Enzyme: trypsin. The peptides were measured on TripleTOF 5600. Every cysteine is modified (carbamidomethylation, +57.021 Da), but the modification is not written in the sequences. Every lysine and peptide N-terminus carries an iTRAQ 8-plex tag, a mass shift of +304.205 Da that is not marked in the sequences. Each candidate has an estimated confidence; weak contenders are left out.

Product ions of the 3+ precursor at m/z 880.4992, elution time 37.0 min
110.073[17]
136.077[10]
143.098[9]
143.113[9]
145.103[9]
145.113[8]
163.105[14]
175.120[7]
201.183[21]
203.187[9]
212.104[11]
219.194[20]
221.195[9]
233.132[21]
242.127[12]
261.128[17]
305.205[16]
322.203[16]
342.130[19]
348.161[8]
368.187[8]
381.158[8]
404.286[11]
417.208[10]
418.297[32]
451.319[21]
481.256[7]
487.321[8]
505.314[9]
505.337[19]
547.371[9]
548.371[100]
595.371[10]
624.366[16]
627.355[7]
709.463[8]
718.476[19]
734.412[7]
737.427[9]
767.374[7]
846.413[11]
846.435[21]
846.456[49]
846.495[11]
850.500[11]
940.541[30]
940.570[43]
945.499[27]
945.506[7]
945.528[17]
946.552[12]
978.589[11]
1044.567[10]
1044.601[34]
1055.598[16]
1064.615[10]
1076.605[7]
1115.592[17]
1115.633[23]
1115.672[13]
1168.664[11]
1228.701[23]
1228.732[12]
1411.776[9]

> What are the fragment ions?
451.319 y1, 548.371 y2, 718.476 y4, 1064.615 y8, 1411.776 y11, 418.297 b1, 505.337 b2, 846.456 b5, 945.528 b6, 1044.601 b7, 1115.633 b8, 1228.701 b9, 487.321 b2-H2O, 342.130 internal PED, 136.077 imm Y

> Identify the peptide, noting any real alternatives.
{"ISPEDVVALPYSSGTTGLPK": "99%"}